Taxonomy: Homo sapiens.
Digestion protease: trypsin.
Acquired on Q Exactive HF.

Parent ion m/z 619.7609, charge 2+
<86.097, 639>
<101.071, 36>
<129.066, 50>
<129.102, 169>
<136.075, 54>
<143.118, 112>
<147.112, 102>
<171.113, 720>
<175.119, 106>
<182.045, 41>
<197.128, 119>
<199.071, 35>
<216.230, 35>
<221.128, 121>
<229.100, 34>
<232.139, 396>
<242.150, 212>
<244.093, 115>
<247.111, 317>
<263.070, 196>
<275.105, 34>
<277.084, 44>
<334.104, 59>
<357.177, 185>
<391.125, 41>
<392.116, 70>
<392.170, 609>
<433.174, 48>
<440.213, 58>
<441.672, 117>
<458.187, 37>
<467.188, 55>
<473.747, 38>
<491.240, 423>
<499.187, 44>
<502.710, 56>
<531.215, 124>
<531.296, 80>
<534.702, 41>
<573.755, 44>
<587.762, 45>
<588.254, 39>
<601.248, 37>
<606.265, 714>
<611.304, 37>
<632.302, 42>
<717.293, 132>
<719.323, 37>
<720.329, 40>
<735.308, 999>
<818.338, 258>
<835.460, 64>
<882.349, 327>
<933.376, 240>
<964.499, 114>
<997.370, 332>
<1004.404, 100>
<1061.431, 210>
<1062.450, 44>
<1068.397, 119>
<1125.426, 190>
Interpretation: LGADM(+15.99)EDVC(+57.02)GR [99%]
Matched intensity: 78% | Measured neutral mass: 1237.507 Da
Ion assignments: imm L/I at 86.097, GA-CO internal at 101.071, GA internal at 129.066, a2 at 143.118, b2 at 171.113, y1 at 175.119, y2 at 232.139, b3 at 242.150, GAD internal at 244.093, DM(+15.99) internal at 263.070, M(+15.99)E internal at 277.084, ADM(+15.99) internal at 334.104, b4 at 357.177, GADM(+15.99) internal at 391.125, y3 at 392.170, b5-CH4SO at 440.213, y7++ at 441.672, y8-CH4SO++ at 467.188, y4 at 491.240, y8++ at 499.187, y9-CH4SO++ at 502.710, y9++ at 534.702, parent-CH4SO++ at 587.762, y5-H2O at 588.254, y5 at 606.265, y6-H2O at 717.293, y6 at 735.308, y7 at 882.349, y8-CH4SO at 933.376, y8 at 997.370, y9-CH4SO at 1004.404, y10-CH4SO at 1061.431, y9 at 1068.397, y10 at 1125.426